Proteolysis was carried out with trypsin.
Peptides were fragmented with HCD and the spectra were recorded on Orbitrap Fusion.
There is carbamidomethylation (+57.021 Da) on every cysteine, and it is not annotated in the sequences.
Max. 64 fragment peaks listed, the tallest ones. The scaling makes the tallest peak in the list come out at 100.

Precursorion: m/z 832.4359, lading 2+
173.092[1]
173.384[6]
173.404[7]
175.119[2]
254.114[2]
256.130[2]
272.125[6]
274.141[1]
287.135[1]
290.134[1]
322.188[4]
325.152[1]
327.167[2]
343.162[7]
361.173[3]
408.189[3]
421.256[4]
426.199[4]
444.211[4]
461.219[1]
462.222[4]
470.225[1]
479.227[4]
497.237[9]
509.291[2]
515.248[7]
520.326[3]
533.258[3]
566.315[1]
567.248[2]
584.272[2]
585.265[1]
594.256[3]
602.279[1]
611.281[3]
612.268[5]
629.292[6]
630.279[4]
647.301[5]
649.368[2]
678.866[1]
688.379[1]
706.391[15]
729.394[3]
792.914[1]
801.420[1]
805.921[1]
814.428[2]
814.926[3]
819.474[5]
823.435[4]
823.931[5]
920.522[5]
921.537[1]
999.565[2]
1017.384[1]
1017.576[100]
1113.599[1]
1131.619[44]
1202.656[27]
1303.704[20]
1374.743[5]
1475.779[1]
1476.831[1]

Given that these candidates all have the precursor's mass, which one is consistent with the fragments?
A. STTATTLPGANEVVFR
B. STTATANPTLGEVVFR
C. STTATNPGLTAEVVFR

Chosen: B (STTATANPTLGEVVFR). A count of matched b and y ions gives 12 for A, 21 for B and 12 for C.

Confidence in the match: confident
Assignments:
173.092	int. TA
175.119	y1
256.130	int. TTA-18
272.125	b3-18
274.141	int. TTA
287.135	int. TAN
290.134	b3
322.188	y2
343.162	b4-18
361.173	b4
421.256	y3
444.211	b5-18
462.222	b5
509.291	y9^2
515.248	b6-18
520.326	y4
533.258	b6
566.315	y10^2
629.292	b7-18
630.279	b7-17
647.301	b7
649.368	y5
678.866	y13-18^2
688.379	y6-18
706.391	y6
729.394	y14-18^2
819.474	y7
823.435	precursor-18^2
823.931	precursor-17^2
920.522	y8
999.565	y9-18
1017.576	y9
1113.599	y10-18
1131.619	y10
1202.656	y11
1303.704	y12
1374.743	y13
1475.779	y14